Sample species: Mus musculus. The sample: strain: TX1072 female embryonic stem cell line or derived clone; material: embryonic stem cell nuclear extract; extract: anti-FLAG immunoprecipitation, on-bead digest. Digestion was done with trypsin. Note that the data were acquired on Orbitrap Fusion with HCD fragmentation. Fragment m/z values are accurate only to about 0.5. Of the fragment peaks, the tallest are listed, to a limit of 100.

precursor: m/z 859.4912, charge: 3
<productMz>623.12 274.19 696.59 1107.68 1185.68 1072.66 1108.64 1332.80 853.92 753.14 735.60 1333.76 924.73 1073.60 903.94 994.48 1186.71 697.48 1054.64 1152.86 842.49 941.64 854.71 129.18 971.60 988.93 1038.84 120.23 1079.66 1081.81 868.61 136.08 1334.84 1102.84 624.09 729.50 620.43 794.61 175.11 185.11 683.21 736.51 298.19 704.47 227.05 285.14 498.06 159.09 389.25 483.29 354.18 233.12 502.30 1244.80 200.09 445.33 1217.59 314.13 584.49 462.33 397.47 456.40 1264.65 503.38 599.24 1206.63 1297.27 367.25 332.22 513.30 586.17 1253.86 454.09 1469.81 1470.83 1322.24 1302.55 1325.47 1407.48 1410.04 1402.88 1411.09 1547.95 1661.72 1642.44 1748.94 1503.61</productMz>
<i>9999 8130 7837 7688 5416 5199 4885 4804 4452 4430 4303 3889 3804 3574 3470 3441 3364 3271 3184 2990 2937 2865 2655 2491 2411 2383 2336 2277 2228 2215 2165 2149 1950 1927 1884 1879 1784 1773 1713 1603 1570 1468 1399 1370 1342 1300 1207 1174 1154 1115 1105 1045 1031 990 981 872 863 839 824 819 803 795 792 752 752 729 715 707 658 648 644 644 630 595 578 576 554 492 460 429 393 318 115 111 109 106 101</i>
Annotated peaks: 175.11: y1; 274.19: y2; 389.25: y3; 502.30: y4; 729.50: y6; 842.49: y7; 971.60: y8; 1072.66: y9; 1185.68: y10; 1332.80: y11; 1469.81: y12; 735.60: y12²⁺; 136.08: b2²⁺; 483.29: b4; 462.33: b8²⁺; 994.48: b9; 498.06: b9²⁺; 1107.68: b10; 1244.80: b11; 623.12: b11²⁺; 696.59: b12²⁺; 753.14: b13²⁺; 924.73: b16²⁺; 1054.64: y9-H2O; 367.25: b3-NH3; 1079.66: a10; 794.61: b7 or b14-H2O²⁺; 120.23: F immonium; 1073.60: y9 13C; 1108.64: b10 13C; 1186.71: y10 13C; 1333.76: y11 13C; 1470.83: y12 13C
Peptide: NRLVTLPEAIHFLTEIQVLDVR
Certainty: 0.99
Molecular formula: C117H194N32O33
Calculated mass: 2575.4486 Da
Mass error: +1.2 ppm
Matched intensity: 61%
Cleavages seen: 15 of 21
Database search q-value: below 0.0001
Species: Mus musculus
Precursor neutral mass: 2575.452 Da